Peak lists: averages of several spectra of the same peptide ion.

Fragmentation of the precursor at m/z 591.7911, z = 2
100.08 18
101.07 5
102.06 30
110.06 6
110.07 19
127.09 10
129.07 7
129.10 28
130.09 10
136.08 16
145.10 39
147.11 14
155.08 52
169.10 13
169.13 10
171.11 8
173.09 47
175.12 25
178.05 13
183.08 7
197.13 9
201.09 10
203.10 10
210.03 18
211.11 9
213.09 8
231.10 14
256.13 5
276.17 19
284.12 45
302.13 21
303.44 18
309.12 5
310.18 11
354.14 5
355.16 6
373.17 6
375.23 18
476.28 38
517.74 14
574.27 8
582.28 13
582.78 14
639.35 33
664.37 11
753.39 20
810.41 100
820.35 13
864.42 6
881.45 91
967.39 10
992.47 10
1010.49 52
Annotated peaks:
175.12,y1
276.17,y2
375.23,y3
476.28,y4
639.35,y5
753.39,y6
810.41,y7
881.45,y8
1010.49,y9
173.09,b2
302.13,b3
373.17,b4
864.42,y8-NH3
992.47,y9-H2O
155.08,b2-H2O
284.12,b3-H2O
355.16,b4-H2O
145.10,a2
582.78,precursor-H2O^2
101.07,int AG-CO
129.07,int AG
183.08,int EA-H2O
201.09,int EA
203.10,int TE-CO
213.09,int TE-H2O
231.10,int TE
102.06,imm E
136.08,imm Y
ID: ATEAGNYTVTR (prob. 99%)
Theoretical neutral mass: 1181.5677 Da | Explained intensity: 71% | Bond coverage: 9 of 10 | Residues whose order the peaks leave open: A1-T2

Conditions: Taxonomy: Escherichia coli. The data were collected using HCD fragmentation.